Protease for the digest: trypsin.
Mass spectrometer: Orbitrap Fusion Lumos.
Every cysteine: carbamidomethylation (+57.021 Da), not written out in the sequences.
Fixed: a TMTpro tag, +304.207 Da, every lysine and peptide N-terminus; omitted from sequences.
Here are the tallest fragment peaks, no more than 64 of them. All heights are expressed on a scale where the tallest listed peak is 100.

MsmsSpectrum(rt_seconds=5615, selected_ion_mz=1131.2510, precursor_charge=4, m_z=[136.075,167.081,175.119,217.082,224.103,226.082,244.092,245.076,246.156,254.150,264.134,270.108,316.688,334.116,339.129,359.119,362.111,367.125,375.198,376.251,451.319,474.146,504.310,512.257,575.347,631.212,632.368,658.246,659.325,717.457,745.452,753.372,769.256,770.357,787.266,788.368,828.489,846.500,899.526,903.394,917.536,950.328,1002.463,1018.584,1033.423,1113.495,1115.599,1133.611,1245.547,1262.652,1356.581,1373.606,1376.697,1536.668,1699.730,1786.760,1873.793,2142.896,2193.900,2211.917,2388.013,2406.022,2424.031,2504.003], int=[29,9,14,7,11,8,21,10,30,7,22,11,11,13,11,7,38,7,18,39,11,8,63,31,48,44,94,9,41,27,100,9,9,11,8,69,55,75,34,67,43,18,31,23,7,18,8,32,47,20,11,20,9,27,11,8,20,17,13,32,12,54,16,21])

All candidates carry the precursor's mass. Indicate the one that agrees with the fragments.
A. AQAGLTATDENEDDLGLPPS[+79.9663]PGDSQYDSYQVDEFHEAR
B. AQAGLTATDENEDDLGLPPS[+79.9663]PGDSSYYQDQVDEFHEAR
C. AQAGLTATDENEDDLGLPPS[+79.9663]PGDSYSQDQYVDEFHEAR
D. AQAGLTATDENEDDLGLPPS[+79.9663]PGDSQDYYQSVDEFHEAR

B
b and y ions matched in the spectrum: 23 for A, 27 for B, 24 for C and 23 for D.

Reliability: 99%
Annotation: immonium Y 136.075; y1 175.119; internal TD 217.082; internal EN-H2O 226.082; internal EN 244.092; internal DE 245.076; y2 246.156; internal PGD 270.108; internal DEN 359.119; internal PPS[+79.9663] 362.111; y3 375.198; b1 376.251; internal NEDD 474.146; b2 504.310; y4 512.257; b3 575.347; internal PPS[+79.9663]PGD 631.212; b4 632.368; y5 659.325; a5 717.457; b5 745.452; y6-H2O 770.357; y6 788.368; b6-H2O 828.489; b6 846.500; b7-H2O 899.526; y7 903.394; b7 917.536; y8 1002.463; b8 1018.584; y9-NH3 1113.495; b9-H2O 1115.599; b9 1133.611; y10 1245.547; b10 1262.652; y11-NH3 1356.581; y11 1373.606; b11 1376.697; y12 1536.668; y13 1699.730; y14 1786.760; y15 1873.793; y18 2142.896; y19-H3PO4 2211.917; y21-H3PO4 2406.022; y21 2504.003